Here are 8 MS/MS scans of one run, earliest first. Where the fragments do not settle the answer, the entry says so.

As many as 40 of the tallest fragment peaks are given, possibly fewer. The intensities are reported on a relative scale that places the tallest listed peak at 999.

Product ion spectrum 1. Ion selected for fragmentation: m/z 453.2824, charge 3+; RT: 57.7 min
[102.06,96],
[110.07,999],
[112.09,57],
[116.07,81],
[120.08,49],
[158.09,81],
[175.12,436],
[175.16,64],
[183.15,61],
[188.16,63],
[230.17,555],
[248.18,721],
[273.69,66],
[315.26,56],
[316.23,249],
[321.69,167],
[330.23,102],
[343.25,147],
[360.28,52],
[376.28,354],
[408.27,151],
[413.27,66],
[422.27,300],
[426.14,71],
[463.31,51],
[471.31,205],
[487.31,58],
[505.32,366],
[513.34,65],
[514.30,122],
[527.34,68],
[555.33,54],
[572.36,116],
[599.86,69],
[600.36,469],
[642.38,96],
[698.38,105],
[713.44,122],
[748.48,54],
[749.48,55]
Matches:
- [+229.1629]-TLRSRPELR isolated at M+1 (50%)
Fragment ions:
y_1 175.12
y_4 514.30
b_5++ 422.27
y_1-NH3 158.09
b_5-H2O++ 413.27
imm E 102.06
imm R-NH3 112.09
whole tag 230.17

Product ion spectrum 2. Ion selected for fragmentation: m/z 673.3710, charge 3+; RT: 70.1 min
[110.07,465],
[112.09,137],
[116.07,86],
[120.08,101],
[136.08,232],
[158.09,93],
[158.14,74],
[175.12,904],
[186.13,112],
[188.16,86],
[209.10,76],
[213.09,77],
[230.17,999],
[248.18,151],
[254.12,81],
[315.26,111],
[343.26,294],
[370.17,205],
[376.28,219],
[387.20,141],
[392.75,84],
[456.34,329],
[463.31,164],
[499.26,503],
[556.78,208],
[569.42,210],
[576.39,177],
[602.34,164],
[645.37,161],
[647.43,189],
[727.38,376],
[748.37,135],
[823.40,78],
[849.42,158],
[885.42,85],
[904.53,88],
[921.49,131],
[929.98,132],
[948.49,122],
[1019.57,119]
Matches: no peptide assigned

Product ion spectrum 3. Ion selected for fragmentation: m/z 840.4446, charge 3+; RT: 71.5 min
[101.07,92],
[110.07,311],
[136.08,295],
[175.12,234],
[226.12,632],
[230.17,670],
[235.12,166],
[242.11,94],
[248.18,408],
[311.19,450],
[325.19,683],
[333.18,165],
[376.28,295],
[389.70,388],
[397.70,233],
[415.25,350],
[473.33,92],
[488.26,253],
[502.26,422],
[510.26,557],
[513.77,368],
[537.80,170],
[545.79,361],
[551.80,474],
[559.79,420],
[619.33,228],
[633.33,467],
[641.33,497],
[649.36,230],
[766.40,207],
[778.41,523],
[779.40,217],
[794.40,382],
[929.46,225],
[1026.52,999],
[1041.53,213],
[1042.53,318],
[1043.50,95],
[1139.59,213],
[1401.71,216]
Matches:
- [+229.1629]-GQPHEP[+15.9949]QVYVLPPAQEELSR (65%)
Fragment ions:
y_1 175.12
y_5 633.33
y_8 929.46
y_9 1026.52
y_9++ 513.77
y_10 1139.59
y_12 1401.71
b_2 415.25
b_4 649.36
b_4++ 325.19
b_5 778.41
b_5++ 389.70
b_7++ 510.26
b_8++ 559.79
b_9++ 641.33
int QP 226.12
int PH 235.12
int P[+15.9949]Q 242.11
imm Q 101.07
imm H 110.07
imm Y 136.08
whole tag 230.17

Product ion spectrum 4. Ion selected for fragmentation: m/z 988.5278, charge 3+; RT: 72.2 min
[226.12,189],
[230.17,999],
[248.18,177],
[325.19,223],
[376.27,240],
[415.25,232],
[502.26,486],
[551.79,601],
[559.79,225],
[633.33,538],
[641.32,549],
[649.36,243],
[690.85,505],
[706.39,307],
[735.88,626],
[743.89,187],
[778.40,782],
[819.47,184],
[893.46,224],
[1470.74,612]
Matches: no confident match

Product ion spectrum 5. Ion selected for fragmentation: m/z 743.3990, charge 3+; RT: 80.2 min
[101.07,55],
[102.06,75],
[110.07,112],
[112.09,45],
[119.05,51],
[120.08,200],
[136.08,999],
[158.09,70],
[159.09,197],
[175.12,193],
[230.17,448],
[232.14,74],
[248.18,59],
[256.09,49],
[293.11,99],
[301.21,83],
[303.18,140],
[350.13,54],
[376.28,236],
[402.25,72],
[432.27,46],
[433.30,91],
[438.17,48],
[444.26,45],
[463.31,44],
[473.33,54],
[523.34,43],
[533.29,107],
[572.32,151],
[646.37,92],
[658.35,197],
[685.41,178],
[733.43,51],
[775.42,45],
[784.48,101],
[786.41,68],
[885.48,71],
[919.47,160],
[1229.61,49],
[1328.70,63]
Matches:
- [+229.1629]-HK[+229.1629]QYYEGSEIMVAGR isolated at M+2 (98%)
Modified residues: a TMT 6/10/11-plex tag on the N-terminus and a TMT 6/10/11-plex tag on K2; Protein's organism: Felis catus
Fragment ions:
y_1 175.12
y_2 232.14
y_3 303.18
y_4 402.25
y_5 533.29
y_6 646.37
y_7 775.42
y_9 919.47
y_1-NH3 158.09
int YE 293.11
int YEG 350.13
imm Q 101.07
imm E 102.06
imm H 110.07
imm R-NH3 112.09
imm Y 136.08
whole tag 230.17

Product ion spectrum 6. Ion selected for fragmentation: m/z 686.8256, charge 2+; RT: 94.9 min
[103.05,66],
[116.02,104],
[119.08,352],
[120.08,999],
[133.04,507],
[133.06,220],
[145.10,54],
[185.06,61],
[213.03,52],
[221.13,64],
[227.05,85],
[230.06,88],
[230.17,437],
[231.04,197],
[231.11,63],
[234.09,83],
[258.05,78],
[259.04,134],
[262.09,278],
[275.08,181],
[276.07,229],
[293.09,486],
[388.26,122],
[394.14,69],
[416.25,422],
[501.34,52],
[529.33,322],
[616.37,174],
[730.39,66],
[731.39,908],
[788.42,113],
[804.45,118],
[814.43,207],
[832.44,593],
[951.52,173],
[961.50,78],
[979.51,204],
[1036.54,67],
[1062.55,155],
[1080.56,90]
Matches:
- [+229.1629]-WLSDTFTC[+57.0215]N (99%)
Modified residues: a TMT 6/10/11-plex tag on the N-terminus and carbamidomethylation on C8; Cleavage: one end was not made by the enzyme
Fragment ions:
y_1 133.06
y_2 293.09
y_3 394.14
b_1 416.25
b_2 529.33
b_3 616.37
b_4 731.39
b_5 832.44
b_6 979.51
b_7 1080.56
y_2-H2O 275.08
y_2-NH3 276.07
b_5-H2O 814.43
b_6-H2O 961.50
b_7-H2O 1062.55
a_1 388.26
a_2 501.34
a_5 804.45
a_6 951.52
int TC[+57.0215]-CO 234.09
int TC[+57.0215] 262.09
imm F 120.08
imm C(cam) 133.04
whole tag 230.17

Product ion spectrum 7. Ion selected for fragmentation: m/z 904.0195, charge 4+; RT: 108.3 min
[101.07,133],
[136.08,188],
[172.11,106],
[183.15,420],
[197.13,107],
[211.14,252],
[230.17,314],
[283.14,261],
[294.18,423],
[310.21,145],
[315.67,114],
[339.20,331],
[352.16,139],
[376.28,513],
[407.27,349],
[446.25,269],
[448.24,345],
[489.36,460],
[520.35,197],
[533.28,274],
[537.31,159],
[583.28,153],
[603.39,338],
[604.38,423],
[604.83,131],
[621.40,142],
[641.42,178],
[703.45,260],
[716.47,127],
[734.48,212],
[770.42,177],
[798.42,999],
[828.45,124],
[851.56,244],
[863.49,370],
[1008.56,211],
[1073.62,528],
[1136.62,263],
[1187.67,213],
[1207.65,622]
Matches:
- [+229.1629]-LK[+229.1629]MPDMHVNMPK[+229.1629]ISMPEIDLNLK[+229.1629] isolated at M+2 (60%)
Fragment ions:
y_1 376.28
y_2 489.36
y_3 603.39
y_4 716.47
y_7 1073.62
y_7++ 537.31
b_10++ 828.45
b_3-H2O++ 407.27
whole tag 230.17

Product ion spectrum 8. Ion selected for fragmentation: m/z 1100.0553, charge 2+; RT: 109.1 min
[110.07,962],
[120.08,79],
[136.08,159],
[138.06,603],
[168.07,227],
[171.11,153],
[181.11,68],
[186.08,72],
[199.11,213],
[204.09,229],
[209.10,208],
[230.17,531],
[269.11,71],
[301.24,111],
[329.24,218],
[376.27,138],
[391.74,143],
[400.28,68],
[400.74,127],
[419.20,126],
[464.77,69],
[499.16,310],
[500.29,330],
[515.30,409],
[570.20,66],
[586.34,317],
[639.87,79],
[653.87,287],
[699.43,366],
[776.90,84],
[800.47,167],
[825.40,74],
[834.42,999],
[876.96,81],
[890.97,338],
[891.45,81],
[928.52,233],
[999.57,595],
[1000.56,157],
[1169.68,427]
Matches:
- [+229.1629]-VADALTQAVAHMDDLPTAM (99%)
Modified residues: a TMT 6/10/11-plex tag on the N-terminus; Cleavage: one end was not made by the enzyme
Fragment ions:
y_4 419.20
b_1 329.24
b_2 400.28
b_3 515.30
b_4 586.34
b_5 699.43
b_6 800.47
b_7 928.52
b_8 999.57
b_10 1169.68
b_11++ 653.87
b_13++ 776.90
b_14++ 834.42
b_15++ 890.97
b_14-H2O++ 825.40
a_1 301.24
int AV 171.11
int AH-CO 181.11
int PT 199.11
int AH 209.10
int HM 269.11
int HMDD 499.16
imm H 110.07
whole tag 230.17

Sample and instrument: The biological source of the sample is Felis catus. The study looks for serum protein biomarkers of feline primary cardiomyopathy with congestive heart failure. Serum from cats with cardiomyopathy and congestive heart failure, cats with asymptomatic cardiomyopathy and healthy cats was compared by TMT-based quantitative proteomics. Each run is a TMT sixplex pool of five samples plus a pooled internal standard. Sample conditions: material: serum. Peptides were produced with trypsin as the protease. Data acquired on Q Exactive.